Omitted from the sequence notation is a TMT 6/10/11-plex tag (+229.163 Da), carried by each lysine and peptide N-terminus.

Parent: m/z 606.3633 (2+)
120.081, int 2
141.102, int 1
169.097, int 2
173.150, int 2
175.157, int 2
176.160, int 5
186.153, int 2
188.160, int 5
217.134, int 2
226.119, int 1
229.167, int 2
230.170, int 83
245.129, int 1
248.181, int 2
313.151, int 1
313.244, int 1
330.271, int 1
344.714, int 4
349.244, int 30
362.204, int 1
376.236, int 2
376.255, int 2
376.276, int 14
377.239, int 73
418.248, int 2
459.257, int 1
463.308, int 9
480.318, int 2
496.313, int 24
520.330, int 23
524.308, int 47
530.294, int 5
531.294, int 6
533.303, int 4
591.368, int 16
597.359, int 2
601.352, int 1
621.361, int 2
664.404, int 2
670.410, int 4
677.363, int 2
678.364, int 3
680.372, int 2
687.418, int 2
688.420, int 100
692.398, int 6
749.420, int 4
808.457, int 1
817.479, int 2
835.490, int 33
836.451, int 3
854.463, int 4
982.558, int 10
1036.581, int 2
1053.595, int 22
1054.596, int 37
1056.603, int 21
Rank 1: FFPAGSK - 99%
Mods: only the fixed ones | Intensity explained: 76% | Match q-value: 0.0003 | Source protein: Protein disulfide-isomerase A6 homolog (CaBP1, Q9V438) | Location: 234-240 | Taxon: Drosophila melanogaster | Residues whose order the peaks leave open: none
Fragment assignments:
y(1)	376.276
y(2)	463.308
y(3)	520.330
y(4)	591.368
y(5)	688.420
y(5)++	344.714
y(6)	835.490
y(6)++	418.248
b(1)	377.239
b(2)	524.308
b(3)	621.361
b(4)	692.398
b(5)	749.420
b(6)	836.451
y(5)-H2O	670.410
y(6)-H2O	817.479
a(1)	349.244
a(2)	496.313
a(4)	664.404
a(6)	808.457
parent-H2O++	597.359
internal-PA-CO	141.102
internal-PA	169.097
internal-FP-CO	217.134
internal-PAG	226.119
internal-FP	245.129
internal-PAGS	313.151
imm(F)	120.081
intact tag	230.170

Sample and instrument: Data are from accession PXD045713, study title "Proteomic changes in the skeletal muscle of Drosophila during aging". Sample organism: Drosophila melanogaster. Peptides were produced with trypsin as the protease. Run on Orbitrap Fusion, fragmented with HCD.